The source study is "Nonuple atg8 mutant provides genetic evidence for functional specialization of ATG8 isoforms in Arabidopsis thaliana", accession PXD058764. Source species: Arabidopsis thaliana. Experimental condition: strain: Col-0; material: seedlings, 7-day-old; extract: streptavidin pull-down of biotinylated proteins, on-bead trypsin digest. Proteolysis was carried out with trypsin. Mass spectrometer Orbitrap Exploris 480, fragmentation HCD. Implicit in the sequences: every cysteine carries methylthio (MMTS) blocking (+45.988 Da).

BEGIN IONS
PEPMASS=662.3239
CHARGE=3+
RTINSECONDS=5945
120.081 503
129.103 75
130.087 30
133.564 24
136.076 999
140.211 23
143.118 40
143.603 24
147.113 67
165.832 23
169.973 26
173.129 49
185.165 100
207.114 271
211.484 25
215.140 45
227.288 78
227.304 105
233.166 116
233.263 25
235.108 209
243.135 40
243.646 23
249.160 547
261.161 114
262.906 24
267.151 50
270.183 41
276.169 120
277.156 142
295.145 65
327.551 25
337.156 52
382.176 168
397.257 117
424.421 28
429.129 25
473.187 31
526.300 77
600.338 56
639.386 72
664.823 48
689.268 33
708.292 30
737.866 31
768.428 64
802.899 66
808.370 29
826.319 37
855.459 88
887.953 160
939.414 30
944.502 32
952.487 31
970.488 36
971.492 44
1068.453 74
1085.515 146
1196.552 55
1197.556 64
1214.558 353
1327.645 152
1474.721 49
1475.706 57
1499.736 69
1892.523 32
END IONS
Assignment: YLSFFLEDDSELEHIK
Certainty: almost certain
Elemental formula: C92H133N19O30
Monoisotopic mass: 1983.9466 Da
Mass error: +1.7 ppm
Measured neutral mass: 1983.950 Da
Order not shown by the fragments: Y1-L2, S3-F4, H14-I15
Peak identities: immonium F = 120.081; y1-H2O = 129.103; y1-NH3 = 130.087; immonium Y = 136.076; y1 = 147.113; SF-CO internal = 207.114; LE-CO internal = 215.140; FL-CO internal = 233.166; SF internal = 235.108; LE internal = 243.135; a2 = 249.160; FL internal = 261.161; FF-CO internal = 267.151; b2 = 277.156; FF internal = 295.145; SFF internal = 382.176; y3 = 397.257; LEDD internal = 473.187; y4 = 526.300; y5 = 639.386; y12²⁺ = 737.866; y6 = 768.428; y7 = 855.459; y8 = 970.488; y8 M+1 = 971.492; y9 = 1085.515; y10-H2O = 1196.552; y10-H2O M+1 = 1197.556; y10 = 1214.558; y11 = 1327.645; y12 = 1474.721